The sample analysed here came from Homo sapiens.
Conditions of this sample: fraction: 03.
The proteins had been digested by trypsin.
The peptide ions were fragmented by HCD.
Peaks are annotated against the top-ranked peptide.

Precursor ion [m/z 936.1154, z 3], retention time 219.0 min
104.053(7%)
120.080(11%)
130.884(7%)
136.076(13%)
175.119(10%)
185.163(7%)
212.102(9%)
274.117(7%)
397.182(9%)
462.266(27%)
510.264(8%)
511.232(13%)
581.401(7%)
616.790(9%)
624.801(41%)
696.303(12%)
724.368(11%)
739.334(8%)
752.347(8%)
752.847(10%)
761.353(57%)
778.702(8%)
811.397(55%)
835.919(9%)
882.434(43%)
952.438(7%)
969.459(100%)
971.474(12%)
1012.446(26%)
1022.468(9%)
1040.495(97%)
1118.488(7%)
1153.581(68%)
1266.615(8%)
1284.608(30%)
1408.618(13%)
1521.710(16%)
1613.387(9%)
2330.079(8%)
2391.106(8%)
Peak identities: 104.05 (imm M) | 120.08 (imm F) | 175.12 (y1) | 212.10 (int. NP) | 274.12 (b2) | 397.18 (int. NPNA) | 462.27 (y4) | 510.26 (int. PNANL) | 511.23 (b5-18) | 724.37 (y6) | 811.40 (y7) | 882.43 (y8) | 952.44 (y9-17) | 969.46 (y9) | 1012.45 (b10) | 1040.50 (y10) | 1153.58 (y11) | 1266.62 (y25^2) | 1284.61 (y12) | 1408.62 (b14) | 1521.71 (b15)
Peptide candidates:
#1 WSPTGPGTNNPNANLMLASASFDSTVR via the M+1 peak (prob. 0.90)
PTMs: none
Molecular formula: C120H185N35O41S
Calculated mass: 2804.3188 Da
Protein match: F-box-like/WD repeat-containing protein TBL1XR1 (TBL1XR1, Q9BZK7)
Protein positions: 399-425
Neutral mass: 2805.324 Da (M+1 peak)